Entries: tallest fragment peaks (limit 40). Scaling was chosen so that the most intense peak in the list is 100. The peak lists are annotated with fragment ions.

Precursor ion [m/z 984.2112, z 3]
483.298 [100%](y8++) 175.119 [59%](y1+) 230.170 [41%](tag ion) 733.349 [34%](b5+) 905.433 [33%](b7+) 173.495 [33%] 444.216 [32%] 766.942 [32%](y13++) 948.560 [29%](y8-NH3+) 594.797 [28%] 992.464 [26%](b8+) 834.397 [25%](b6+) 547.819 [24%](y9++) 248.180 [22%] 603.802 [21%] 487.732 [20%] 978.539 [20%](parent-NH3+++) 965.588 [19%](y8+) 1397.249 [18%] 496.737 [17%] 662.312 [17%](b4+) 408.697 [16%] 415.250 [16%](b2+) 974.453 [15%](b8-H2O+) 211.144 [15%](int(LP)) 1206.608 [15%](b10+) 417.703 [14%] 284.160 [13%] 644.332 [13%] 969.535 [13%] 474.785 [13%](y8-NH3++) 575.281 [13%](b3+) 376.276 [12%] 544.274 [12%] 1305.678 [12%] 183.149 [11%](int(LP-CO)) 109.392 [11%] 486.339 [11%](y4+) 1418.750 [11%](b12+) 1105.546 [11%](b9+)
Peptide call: [TMT6plex]-GQC[Carbamidomethyl]SATASLTVLPLVEEPPREVVLR, high, 99%
Mods: a TMT 6/10/11-plex tag on the N-terminus and carbamidomethylation on C3
Calculated mass: 2949.6160 Da
Precursor error: -1.4 ppm
Measured neutral mass: 2949.612 Da

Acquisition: Sampled organism(s): Sus scrofa domesticus. Experimental condition: strain: Large White; material: myocardial tissue. The proteins underwent trypsin digestion. Measured on Orbitrap Fusion (HCD).